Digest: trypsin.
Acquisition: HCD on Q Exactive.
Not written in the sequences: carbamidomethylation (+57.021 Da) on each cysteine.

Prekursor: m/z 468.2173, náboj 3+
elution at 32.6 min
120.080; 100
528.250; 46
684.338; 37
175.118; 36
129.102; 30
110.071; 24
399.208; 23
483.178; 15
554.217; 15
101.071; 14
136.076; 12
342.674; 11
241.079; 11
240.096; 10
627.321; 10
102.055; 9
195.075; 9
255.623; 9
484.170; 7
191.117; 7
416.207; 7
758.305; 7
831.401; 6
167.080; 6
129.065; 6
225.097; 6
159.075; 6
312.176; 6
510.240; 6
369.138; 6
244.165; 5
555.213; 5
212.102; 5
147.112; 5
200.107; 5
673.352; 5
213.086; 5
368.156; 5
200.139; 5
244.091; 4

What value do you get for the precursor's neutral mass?
1401.630 Da = 3 × (m/z − 1.00728).

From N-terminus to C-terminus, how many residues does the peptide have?
The peptide has 12 residues.

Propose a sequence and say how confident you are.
{"QEQDAFGVESHR": "99%"}

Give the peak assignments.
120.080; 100 [imm. F]
528.250; 46 [y4]
684.338; 37 [y6]
175.118; 36 [y1]
129.102; 30 [n/a]
110.071; 24 [imm. H]
399.208; 23 [y3]
483.178; 15 [b4-H2O]
554.217; 15 [b5-H2O]
101.071; 14 [a1]
136.076; 12 [n/a]
342.674; 11 [y6^2]
241.079; 11 [b2-NH3]
240.096; 10 [b2-H2O]
627.321; 10 [y5]
102.055; 9 [imm. E]
195.075; 9 [n/a]
255.623; 9 [y4-H2O^2]
484.170; 7 [b4-NH3]
191.117; 7 [n/a]
416.207; 7 [y7^2]
758.305; 7 [b7-H2O]
831.401; 6 [y7]
167.080; 6 [n/a]
129.065; 6 [n/a]
225.097; 6 [int. SH]
159.075; 6 [n/a]
312.176; 6 [y2]
510.240; 6 [y4-H2O]
369.138; 6 [b3-NH3]
244.165; 5 [n/a]
555.213; 5 [n/a]
212.102; 5 [n/a]
147.112; 5 [n/a]
200.107; 5 [y3^2]
673.352; 5 [n/a]
213.086; 5 [n/a]
368.156; 5 [b3-H2O]
200.139; 5 [n/a]
244.091; 4 [int. QD]

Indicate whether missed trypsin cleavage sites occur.
None.

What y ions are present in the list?
y1, y2, y3, y4, y5, y6 and y7.

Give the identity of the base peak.
The peak at m/z 120.080 belongs to imm. F, i.e. the immonium ion of phenylalanine.